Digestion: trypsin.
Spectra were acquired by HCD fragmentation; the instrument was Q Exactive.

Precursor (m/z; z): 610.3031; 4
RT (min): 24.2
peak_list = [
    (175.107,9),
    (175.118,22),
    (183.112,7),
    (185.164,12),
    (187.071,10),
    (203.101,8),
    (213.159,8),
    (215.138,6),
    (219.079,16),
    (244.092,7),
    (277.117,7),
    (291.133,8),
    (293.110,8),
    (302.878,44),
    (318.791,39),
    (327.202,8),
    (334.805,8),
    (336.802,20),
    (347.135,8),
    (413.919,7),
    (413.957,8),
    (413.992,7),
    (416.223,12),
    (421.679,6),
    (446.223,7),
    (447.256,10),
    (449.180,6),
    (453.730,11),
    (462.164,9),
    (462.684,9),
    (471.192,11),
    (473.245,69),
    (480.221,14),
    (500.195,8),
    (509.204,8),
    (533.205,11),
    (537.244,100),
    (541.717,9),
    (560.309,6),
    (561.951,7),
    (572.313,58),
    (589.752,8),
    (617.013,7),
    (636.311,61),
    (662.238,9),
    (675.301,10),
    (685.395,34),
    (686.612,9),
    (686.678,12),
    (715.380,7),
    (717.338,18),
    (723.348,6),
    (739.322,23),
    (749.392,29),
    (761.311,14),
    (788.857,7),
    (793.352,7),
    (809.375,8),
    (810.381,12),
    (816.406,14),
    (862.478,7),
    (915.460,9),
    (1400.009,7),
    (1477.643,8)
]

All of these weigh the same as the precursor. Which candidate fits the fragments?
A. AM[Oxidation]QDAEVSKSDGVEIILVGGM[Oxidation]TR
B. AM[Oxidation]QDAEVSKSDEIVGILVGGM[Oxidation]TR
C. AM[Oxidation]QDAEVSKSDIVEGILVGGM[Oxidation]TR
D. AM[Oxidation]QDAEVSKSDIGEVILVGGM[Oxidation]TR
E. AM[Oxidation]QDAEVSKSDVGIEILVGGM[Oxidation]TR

It is D, AM[Oxidation]QDAEVSKSDIGEVILVGGM[Oxidation]TR. Matched b and y ions by option: 14 for A, 14 for B, 14 for C, 16 for D and 14 for E.

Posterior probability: 99%
Matched peaks: {"537.244": "y(5)", "473.245": "y(5)-64", "636.311": "y(6)", "572.313": "y(6)-64", "685.395": "y(7)-64", "749.392": "y(7)", "739.322": "b(14)^2", "175.118": "y(1)", "219.079": "b(2)", "480.221": "y(4)", "761.311": "b(7)", "416.223": "y(4)-64", "533.205": "b(5)", "462.164": "b(4)", "662.238": "b(6)", "347.135": "b(3)", "203.101": "y(3)-18^2", "1477.643": "b(14)", "327.202": "internal LVGG", "589.752": "b(11)^2", "788.857": "b(15)^2", "862.478": "y(8)"}